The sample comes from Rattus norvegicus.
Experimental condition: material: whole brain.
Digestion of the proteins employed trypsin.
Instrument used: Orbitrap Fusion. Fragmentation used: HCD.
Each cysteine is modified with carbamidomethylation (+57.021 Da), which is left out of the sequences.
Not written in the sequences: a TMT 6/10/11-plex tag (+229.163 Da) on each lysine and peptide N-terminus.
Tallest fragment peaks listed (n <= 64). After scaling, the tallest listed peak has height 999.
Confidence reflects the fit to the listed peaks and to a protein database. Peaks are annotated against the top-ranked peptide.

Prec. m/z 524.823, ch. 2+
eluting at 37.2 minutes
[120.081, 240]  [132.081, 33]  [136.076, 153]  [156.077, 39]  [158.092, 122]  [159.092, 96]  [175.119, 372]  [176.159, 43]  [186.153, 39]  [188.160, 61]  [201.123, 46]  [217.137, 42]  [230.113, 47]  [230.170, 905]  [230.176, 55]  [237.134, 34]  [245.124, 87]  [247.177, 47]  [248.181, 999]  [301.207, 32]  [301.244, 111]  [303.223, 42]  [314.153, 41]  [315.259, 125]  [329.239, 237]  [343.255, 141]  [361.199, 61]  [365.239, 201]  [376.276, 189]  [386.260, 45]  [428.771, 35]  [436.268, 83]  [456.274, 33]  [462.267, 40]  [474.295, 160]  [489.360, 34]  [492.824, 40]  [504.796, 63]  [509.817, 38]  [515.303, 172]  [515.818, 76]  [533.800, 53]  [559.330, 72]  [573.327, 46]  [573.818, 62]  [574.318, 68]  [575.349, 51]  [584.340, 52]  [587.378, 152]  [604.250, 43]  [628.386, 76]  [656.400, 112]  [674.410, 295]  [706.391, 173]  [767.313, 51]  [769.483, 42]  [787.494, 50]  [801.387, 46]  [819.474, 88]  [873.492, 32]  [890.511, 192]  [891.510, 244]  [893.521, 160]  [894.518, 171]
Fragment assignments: 230.170 tag ion, 175.119 y_1, 674.410 b_4, 706.391 y_6, 474.295 b_2, 587.378 b_3, 343.255 b_1, 315.259 a_1, 158.092 y_1-NH3, 656.400 b_4-H2O, 245.124 y_2-NH3, 515.818 p-H2O++, 575.349 y_5, 787.494 b_5, 769.483 b_5-H2O, 462.267 y_4
Peptide call: IMLSLSR
Confidence: 0.99
Other contenders: none in contention
Share of listed intensity explained: 37%
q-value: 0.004